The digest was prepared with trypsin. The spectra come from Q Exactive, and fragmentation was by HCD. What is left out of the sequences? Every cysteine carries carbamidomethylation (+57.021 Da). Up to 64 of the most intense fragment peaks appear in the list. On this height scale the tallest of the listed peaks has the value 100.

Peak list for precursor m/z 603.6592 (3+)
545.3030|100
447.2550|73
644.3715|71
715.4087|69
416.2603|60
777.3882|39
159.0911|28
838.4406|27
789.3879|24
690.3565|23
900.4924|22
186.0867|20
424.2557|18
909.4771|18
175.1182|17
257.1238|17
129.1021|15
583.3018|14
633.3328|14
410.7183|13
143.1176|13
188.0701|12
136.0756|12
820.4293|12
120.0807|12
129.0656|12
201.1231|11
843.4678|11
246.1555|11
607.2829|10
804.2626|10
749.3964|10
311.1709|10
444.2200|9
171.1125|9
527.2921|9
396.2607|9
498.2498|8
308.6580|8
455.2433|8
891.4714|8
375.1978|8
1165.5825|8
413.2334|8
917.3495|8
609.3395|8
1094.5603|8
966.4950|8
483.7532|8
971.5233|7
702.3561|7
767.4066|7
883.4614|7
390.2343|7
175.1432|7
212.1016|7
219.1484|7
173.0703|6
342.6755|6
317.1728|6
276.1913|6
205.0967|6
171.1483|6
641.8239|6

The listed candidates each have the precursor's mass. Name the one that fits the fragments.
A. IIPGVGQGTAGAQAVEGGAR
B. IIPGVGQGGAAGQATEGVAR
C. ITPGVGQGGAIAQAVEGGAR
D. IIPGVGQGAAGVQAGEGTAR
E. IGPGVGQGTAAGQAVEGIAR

Candidate E. Matched b and y ions stand at 2 for A, 2 for B, 6 for C, 3 for D and 18 for E.

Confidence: 0.99
Annotation:
129.0656 → AG internal
143.1176 → a2
171.1125 → b2
175.1182 → y1
186.0867 → GQ internal
212.1016 → GPG internal
246.1555 → y2
257.1238 → AGQ internal
311.1709 → GPGV internal
396.2607 → a5
413.2334 → y8-18^2+
416.2603 → y4
424.2557 → b5
527.2921 → y5-18
545.3030 → y5
609.3395 → b7
644.3715 → y6
715.4087 → y7
749.3964 → b9-18
767.4066 → b9
820.4293 → b10-18
838.4406 → b10
843.4678 → y8
883.4614 → y9-17
891.4714 → b11-18
900.4924 → y9
909.4771 → b11
966.4950 → b12
971.5233 → y10
1094.5603 → b13
1165.5825 → b14